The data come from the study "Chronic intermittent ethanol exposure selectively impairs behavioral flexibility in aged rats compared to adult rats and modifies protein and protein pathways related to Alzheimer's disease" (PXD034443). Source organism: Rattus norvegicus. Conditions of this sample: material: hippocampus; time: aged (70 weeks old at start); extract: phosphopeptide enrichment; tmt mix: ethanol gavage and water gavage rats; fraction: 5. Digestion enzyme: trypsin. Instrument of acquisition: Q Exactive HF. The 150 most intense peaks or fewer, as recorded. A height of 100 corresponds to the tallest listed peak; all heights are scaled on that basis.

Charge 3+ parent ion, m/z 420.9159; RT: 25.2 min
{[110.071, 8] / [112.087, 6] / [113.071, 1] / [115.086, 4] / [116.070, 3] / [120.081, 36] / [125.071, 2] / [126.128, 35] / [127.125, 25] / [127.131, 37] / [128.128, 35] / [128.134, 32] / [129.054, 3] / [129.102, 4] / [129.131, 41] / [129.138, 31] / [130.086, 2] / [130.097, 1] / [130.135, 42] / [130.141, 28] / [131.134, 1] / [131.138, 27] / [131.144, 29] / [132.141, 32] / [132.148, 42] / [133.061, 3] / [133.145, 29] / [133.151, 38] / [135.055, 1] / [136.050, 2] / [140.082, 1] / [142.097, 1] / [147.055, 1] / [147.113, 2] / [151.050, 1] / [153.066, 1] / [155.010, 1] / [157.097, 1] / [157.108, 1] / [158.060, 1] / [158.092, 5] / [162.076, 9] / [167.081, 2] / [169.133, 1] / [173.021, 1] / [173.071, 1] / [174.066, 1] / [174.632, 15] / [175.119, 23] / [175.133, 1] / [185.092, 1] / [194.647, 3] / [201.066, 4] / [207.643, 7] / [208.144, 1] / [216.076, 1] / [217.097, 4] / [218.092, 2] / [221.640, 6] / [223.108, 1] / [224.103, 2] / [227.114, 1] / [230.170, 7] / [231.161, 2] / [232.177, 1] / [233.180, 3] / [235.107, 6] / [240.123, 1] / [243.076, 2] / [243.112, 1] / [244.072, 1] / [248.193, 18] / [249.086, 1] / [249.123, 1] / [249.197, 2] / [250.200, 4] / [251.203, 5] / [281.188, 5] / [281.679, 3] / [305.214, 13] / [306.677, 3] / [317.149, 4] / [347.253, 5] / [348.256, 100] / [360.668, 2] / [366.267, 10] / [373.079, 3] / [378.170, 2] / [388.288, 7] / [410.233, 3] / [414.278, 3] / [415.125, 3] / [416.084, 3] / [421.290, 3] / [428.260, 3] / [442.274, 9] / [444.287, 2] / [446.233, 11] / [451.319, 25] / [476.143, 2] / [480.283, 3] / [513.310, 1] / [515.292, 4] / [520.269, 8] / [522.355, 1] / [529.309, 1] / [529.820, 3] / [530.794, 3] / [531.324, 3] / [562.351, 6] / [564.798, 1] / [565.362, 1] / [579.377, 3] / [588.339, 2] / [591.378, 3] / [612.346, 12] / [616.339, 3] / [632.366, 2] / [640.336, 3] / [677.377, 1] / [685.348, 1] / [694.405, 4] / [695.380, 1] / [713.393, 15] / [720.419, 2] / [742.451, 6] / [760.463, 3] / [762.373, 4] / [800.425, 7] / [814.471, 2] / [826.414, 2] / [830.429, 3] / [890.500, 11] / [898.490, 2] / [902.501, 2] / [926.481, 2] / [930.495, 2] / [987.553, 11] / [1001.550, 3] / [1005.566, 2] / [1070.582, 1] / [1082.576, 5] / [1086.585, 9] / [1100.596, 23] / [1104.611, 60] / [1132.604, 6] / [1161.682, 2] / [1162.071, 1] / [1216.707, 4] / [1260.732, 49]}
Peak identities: 112.087 (Imm-R-NH3), 126.128 (tag reporter), 127.125 (tag reporter), 127.131 (tag reporter), 128.128 (tag reporter), 128.134 (tag reporter), 129.131 (tag reporter), 129.138 (tag reporter), 130.135 (tag reporter), 130.141 (tag reporter), 131.134 (tag reporter), 131.138 (tag reporter), 131.144 (tag reporter), 132.141 (tag reporter), 132.148 (tag reporter), 133.145 (tag reporter), 133.151 (tag reporter), 157.108 (y1-H2O), 158.092 (y1-NH3), 175.119 (y1), 231.161 (b1(2+)), 305.214 (whole tag), 306.677 (y6(2+)), 428.260 (y4), 515.292 (y5), 531.324 (b2-NH3), 612.346 (y6), 632.366 (b3-NH3), 695.380 (y7-H2O), 713.393 (y7), 800.425 (y8), 890.500 (b6), 987.553 (b7), 1260.732 (parent)
What it could be: {"(+304.21)-RSTPSGPVR": "90%"}
Chemical formula: C47[13C]7H94N16[15N]2O16 | Calculated monoisotopic mass: 1259.7271 Da | Matched intensity: 53% | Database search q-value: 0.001 | Measured neutral mass: 1259.726 Da | Order not fixed by the main ion series: none